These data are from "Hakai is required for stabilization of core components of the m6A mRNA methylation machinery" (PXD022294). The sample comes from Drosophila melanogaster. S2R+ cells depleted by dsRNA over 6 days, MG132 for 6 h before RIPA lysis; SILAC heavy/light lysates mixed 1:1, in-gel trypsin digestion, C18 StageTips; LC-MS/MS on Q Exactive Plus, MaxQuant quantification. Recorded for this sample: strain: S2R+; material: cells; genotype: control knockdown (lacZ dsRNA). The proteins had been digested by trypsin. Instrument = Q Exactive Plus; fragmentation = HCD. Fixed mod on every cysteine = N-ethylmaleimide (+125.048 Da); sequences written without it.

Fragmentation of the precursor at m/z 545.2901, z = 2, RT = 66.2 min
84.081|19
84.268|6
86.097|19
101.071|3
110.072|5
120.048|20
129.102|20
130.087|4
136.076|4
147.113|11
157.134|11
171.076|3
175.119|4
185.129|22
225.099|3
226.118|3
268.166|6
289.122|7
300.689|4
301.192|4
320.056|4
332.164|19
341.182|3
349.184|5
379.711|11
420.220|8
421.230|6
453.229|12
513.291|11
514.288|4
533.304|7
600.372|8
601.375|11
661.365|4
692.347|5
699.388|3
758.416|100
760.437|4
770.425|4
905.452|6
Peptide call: ALM(ox)PQLASSR (99%)
Modifications: oxidation on M3; Formula: C45H80N14O15S; Calculated mass: 1088.5648 Da; Share of listed intensity explained: 62%; Bond coverage: 7 of 9; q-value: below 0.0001; From protein: Cullin-associated NEDD8-dissociated protein 1 (Cand1, Q9VKY2); Protein's organism: Drosophila melanogaster; Residues the ladder does not order: A1-L2
Identified fragments:
175.119 → y1 +R
349.184 → y3 +SS
420.220 → y4 +A
533.304 → y5 +L
661.365 → y6 +Q
758.416 → y7 +P
379.711 → y7++
905.452 → y8 +M(ox)
453.229 → y8++
185.129 → b2 +AL
332.164 → b3 +M(ox)
421.230 → y8-CH4SO++
268.166 → b3-CH4SO
157.134 → a2
513.291 → precursor-CH4SO++
226.118 → internal-PQ
86.097 → Imm-L/I
101.071 → Imm-Q